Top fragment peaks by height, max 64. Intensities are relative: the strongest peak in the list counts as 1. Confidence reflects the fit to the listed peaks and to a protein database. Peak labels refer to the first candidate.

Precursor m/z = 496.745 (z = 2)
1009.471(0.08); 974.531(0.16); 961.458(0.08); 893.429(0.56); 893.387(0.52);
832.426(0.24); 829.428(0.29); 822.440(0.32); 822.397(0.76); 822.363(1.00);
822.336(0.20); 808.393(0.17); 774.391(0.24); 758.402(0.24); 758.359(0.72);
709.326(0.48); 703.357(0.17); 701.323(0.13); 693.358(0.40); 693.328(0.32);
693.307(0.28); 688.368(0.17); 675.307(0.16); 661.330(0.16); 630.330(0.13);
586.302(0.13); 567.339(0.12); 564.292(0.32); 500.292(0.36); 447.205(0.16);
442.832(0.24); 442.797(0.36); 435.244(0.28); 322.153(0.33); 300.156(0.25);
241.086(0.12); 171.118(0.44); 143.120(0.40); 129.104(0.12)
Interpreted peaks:
y2 +M[+15.9949]R: 322.15
y3 +L: 435.24
y4 +E: 564.29
y5 +E: 693.33
y6 +E: 822.36
y7 +A: 893.39
y7 2+: 447.21
b2 +VA: 171.12
b3 +E: 300.16
y4-CH4SO: 500.29
y5-H2O: 675.31
a2: 143.12
Likeliest peptide: VAEEELM[+15.9949]R [fairly high]
Mods: oxidation on M7 | Molecular formula: C40H69N11O16S | Theoretical neutral mass: 991.4644 Da | Intensity explained: 39% | Cleavages seen: 6 of 7 | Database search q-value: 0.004 | Measured neutral mass: 991.475 Da

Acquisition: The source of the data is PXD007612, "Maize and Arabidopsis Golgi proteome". The study's record names Arabidopsis thaliana and Zea mays. Peptides were generated by digestion with trypsin. Instrument: TripleTOF 5600.